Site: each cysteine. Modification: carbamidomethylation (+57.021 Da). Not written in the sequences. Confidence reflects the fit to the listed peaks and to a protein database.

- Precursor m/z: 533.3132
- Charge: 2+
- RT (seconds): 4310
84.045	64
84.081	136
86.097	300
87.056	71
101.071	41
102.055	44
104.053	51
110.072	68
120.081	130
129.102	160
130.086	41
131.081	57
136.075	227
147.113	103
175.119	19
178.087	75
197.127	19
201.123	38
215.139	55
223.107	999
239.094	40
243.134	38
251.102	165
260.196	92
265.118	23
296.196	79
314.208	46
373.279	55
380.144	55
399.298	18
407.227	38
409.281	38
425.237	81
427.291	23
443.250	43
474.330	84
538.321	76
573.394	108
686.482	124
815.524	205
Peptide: SYEIVTLIK [0.99]
Modifications: none
Matched intensity: 80%
What each peak is:
y1	147.113
y2	260.196
y3	373.279
y4	474.330
y5	573.394
y6	686.482
y7	815.524
b2	251.102
b3	380.144
y1-H2O	129.102
y1-NH3	130.086
a2	223.107
internal TL-H2O	197.127
internal VT	201.123
internal TL	215.139
internal EI	243.134
internal IVT-H2O	296.196
internal IVT	314.208
internal IVTL	427.291
internal EIVT	443.250
E-H2O immonium	84.045
K-NH3 immonium	84.081
L/I immonium	86.097
E immonium	102.055
Y immonium	136.075

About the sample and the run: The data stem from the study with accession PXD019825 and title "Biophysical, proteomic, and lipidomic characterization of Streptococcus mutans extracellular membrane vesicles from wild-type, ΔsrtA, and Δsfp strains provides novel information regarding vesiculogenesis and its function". Sampled organism(s): Streptococcus mutans serotype C. Sample conditions: material: cytoplasmic membrane; medium: Terleckyj defined medium; genotype: srtA deletion. Enzyme: trypsin. The instrument in this experiment was Q Exactive HF.